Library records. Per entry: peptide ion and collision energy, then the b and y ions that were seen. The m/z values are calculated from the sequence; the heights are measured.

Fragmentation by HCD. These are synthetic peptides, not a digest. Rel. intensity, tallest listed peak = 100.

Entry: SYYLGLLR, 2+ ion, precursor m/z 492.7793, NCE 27
> 175.12; 4 y1
> 251.10; 39 b2
> 288.20; 3 y2
> 367.73; 4 y6 2+
> 401.29; 4 y3
> 414.17; 22 b3
> 458.31; 66 y4
> 527.25; 1 b4
> 571.39; 53 y5
> 734.46; 100 y6
> 897.52; 1 y7

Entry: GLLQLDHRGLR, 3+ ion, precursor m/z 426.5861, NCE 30
> 171.11; 13 b2
> 175.12; 8 y1
> 284.20; 3 b3
> 319.70; 94 y5 2+
> 345.22; 3 y3
> 377.21; 7 y6 2+
> 433.75; 31 y7 2+
> 497.78; 66 y8 2+
> 554.32; 100 y9 2+
> 638.38; 3 y5
> 933.53; 1 b8

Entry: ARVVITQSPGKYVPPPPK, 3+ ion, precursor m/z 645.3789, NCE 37
> 147.11; 12 y1
> 171.11; 1 y3 2+
> 228.15; 5 b2
> 244.17; 48 y2
> 268.17; 1 y5 2+
> 270.19; 2 b5 2+
> 320.71; 7 b6 2+
> 327.21; 3 b3
> 341.22; 96 y3
> 384.74; 2 b7 2+
> 426.28; 21 b4
> 428.26; 7 b8 2+
> 438.27; 44 y4
> 463.28; 1 y8 2+
> 491.79; 1 y9 2+
> 535.32; 91 y5
> 539.37; 46 b5
> 569.34; 13 b11 2+
> 583.83; 1 y11 2+
> 634.39; 7 y6
> 640.41; 24 b6
> 650.87; 100 b12 2+
> 698.39; 2 y13 2+
> 700.41; 95 b13 2+
> 748.93; 6 b14 2+
> 768.47; 36 b7
> 797.46; 9 y7
> 845.99; 1 b16 2+
> 855.50; 61 b8
> 925.55; 1 y8
> 982.57; 7 y9
> 1009.58; 10 b10
> 1079.62; 8 y10
> 1137.67; 6 b11

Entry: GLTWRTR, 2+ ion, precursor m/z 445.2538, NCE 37
> 171.11; 96 b2
> 175.12; 100 y1
> 272.16; 21 b3
> 276.17; 57 y2
> 309.68; 29 y4 2+
> 360.20; 46 y5 2+
> 416.74; 21 y6 2+
> 432.27; 11 y3
> 614.34; 29 b5
> 618.35; 18 y4
> 715.39; 7 b6
> 719.39; 29 y5